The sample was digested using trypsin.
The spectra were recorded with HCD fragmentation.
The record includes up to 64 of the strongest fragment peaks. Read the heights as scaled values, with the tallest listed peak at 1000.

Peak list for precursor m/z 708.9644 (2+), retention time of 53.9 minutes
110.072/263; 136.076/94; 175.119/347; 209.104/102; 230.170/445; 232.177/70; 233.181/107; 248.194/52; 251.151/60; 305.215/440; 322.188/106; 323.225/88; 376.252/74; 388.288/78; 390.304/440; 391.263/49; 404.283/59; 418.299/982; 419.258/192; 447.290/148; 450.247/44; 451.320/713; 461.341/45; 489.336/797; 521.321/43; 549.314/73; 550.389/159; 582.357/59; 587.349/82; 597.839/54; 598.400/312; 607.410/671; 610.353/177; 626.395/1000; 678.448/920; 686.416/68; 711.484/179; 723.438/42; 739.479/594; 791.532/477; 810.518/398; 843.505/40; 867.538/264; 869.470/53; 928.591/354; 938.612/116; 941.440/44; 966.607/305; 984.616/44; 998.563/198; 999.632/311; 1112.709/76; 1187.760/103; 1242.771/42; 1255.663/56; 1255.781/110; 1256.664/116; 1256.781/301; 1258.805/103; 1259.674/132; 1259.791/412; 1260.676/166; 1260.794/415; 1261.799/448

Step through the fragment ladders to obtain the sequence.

Precursor record: m/z 708.9644 | charge 2+ | neutral mass 1415.914 Da.

y ladder, starting at 19.018 for water plus a proton, read from the C-terminus:
y1 451.320: +432.302 = K(+304.21)
y2 550.389: +99.069 = V
y3 607.410: +57.021 = G
y4 678.448: +71.038 = A
y5 791.532: +113.084 = L/I
y6 928.591: +137.059 = H
y7 999.632: +71.041 = A
Remainder from the last y ion to MH+: 417.29 = L/I with the terminal +304.21

b series | from N-terminus | start H+ (1.007):
b1 418.299: +417.292 = L/I with the terminal +304.21
b2 489.336: +71.037 = A
b3 626.395: +137.059 = H
b4 739.479: +113.084 = L/I
b5 810.518: +71.039 = A
b6 867.538: +57.020 = G
b7 966.607: +99.069 = V
From the last b ion to the whole peptide (MH+, less water): 432.30 = K(+304.21)

This spectrum was matched to (+304.21)-IAHLAGVK(+304.21), which has a computed mass of 1415.911 Da. The ladders do not distinguish L from I.

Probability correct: 0.99
Peak labels:
imm(H)	110.072
int AH	209.104
int HL	251.151
cleaved tag	305.215
int AHL	322.188
a1	390.304
b1	418.299
y1	451.320
a2	461.341
b2	489.336
y2	550.389
a3	598.400
y3	607.410
b3	626.395
y4	678.448
a4	711.484
b4	739.479
y5	791.532
b5	810.518
b6	867.538
y6	928.591
a7	938.612
b7	966.607
y7	999.632